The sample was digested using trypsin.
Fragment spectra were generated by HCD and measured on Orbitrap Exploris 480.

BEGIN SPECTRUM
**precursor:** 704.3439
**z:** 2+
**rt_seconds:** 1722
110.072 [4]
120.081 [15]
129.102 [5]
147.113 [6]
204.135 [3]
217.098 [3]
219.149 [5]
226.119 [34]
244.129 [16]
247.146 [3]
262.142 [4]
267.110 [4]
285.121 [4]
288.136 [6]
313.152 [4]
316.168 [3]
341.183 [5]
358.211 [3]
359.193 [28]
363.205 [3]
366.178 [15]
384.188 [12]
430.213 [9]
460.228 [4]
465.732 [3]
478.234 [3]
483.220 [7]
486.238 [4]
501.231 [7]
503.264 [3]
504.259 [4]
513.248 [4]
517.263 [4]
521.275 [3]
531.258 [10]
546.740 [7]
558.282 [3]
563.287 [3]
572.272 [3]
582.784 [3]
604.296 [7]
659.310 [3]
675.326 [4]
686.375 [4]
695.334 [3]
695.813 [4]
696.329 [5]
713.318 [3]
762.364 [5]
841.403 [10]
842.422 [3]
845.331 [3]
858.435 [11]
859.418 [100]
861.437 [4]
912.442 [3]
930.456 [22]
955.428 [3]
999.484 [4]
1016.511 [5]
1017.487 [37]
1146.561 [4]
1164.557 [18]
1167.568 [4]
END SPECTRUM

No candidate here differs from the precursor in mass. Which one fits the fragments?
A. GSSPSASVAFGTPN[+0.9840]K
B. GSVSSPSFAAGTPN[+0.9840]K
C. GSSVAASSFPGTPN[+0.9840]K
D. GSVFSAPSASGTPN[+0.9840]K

D; GSVFSAPSASGTPN[+0.9840]K. Number of matched b and y ions: 5 for A, 8 for B, 5 for C and 16 for D.

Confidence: 98%
Annotation:
ion	m/z
y1 +K	147.113
y2 +N[+0.9840]	262.142
y3 +P	359.193
y5 +GT	517.263
y6 +S	604.296
y7 +A	675.326
y8 +S	762.364
y9 +P	859.418
y9(2+)	430.213
y10 +A	930.456
y10(2+)	465.732
y11 +S	1017.487
y12 +F	1164.557
y12(2+)	582.784
b3 +GSV	244.129
b5 +FS	478.234
y1-H2O	129.102
y3-H2O	341.183
y9-H2O	841.403
y10-H2O	912.442
y11-H2O	999.484
b3-H2O	226.119
b6-H2O	531.258
prec-H2O(2+)	695.334
int(VF-CO)	219.149
int(VF)	247.146
int(PSASGT)	501.231
immonium F	120.081